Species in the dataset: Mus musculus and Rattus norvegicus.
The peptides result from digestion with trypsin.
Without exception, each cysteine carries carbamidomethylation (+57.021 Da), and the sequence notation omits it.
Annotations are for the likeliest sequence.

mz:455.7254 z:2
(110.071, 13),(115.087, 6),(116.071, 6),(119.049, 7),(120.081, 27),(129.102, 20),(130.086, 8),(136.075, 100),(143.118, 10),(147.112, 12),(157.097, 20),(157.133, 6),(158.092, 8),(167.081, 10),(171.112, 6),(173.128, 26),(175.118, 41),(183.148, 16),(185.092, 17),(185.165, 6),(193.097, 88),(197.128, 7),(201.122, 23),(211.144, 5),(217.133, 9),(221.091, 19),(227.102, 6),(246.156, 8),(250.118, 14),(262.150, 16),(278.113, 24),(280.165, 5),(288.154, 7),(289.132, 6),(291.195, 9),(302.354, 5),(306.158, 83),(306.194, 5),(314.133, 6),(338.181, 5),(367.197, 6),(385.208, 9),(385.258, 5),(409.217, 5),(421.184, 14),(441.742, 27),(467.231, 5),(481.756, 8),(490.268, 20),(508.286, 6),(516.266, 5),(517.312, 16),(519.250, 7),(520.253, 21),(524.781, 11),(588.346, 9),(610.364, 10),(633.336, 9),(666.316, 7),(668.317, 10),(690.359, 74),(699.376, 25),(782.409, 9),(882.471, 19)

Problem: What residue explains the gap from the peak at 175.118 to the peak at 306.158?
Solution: Between the peaks lies a gap of 131.040, matching methionine (M), for which the residue mass is 131.040.

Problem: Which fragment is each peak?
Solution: y1 = 175.118 | y2 = 306.158 | y3 = 421.184 | y4 = 520.253 | y5 = 633.336 | y6 = 690.359 | b2 = 221.091 | b3 = 278.113 | b5 = 490.268 | y1-17 = 158.092 | y2-17 = 289.132 | a2 = 193.097 | a3 = 250.118 | int(GL-28) = 143.118 | int(GL) = 171.112 | int(GLVD) = 385.208 | imm Y = 136.075

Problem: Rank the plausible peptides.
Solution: GYGLVDMR - 0.99

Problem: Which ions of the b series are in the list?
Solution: b2, b3 and b5.

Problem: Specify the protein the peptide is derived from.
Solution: Disks large homolog 5 (Dlg5, E9Q9R9, Mus musculus), residues 904 to 911.

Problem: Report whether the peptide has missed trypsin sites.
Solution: No site was missed.